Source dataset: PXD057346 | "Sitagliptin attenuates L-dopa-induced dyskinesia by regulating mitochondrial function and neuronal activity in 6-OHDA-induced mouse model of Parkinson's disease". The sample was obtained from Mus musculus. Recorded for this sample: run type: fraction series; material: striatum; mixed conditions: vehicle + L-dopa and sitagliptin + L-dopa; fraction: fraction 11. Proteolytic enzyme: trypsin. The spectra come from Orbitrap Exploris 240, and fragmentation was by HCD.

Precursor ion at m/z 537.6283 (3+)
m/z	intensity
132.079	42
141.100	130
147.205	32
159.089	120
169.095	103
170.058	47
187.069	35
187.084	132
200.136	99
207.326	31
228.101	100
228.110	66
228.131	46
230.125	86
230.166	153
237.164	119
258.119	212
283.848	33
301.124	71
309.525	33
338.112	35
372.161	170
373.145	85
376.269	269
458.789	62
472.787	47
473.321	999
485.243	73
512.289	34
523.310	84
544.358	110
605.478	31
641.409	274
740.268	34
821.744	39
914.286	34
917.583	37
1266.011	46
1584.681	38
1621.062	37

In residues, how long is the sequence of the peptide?
Number of residues: 12.

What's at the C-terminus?
Lysine [K].

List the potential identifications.
AWNIWADIPAPK(+229.16)
Reliability: near certain, 98%

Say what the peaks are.
141.10 int. PA-CO | 159.09 imm W | 169.10 int. PA | 187.07 int. AD | 200.14 int. NI-CO | 228.13 int. NI | 230.13 a2 | 230.17 whole tag | 237.16 y2^2 | 258.12 b2 | 301.12 int. WN | 372.16 b3 | 373.15 int. WAD | 376.27 y1 | 473.32 y2 | 485.24 b4 | 544.36 y3 | 641.41 y4